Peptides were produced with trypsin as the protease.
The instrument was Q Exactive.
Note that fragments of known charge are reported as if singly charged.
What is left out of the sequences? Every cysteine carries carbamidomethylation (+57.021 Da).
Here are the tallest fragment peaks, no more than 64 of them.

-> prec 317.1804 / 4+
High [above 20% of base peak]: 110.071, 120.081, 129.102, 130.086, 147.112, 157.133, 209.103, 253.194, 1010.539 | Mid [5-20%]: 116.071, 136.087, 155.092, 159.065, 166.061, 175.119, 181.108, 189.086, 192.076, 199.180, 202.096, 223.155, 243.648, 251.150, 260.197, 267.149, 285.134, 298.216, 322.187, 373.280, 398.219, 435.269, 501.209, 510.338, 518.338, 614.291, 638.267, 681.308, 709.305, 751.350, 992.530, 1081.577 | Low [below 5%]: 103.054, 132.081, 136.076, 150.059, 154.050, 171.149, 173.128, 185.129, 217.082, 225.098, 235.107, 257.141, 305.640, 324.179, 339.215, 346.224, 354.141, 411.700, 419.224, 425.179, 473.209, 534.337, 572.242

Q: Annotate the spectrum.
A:
imm. H 110.071
imm. F 120.081
y1-H2O 129.102
y1-NH3 130.086
y1 147.112
a2 157.133
internal AH-CO 181.108
b2 185.129
internal SE-CO 189.086
internal AH 209.103
internal SE 217.082
internal HL-CO 223.155
internal HS 225.098
internal HL 251.150
internal FH-CO 257.141
y2 260.197
internal FH 285.134
internal IAH 322.187
internal HSE 354.141
y3 373.280
internal FHL 398.219
internal AHSE 425.179
internal HSEF 501.209
y4 510.338
y8-H2O 992.530
y8 1010.539
y9 1081.577

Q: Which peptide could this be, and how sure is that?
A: AIAHSEFHLIK
Estimated confidence: high

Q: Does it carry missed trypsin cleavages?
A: Missed cleavages: none.

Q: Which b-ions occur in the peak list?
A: b2.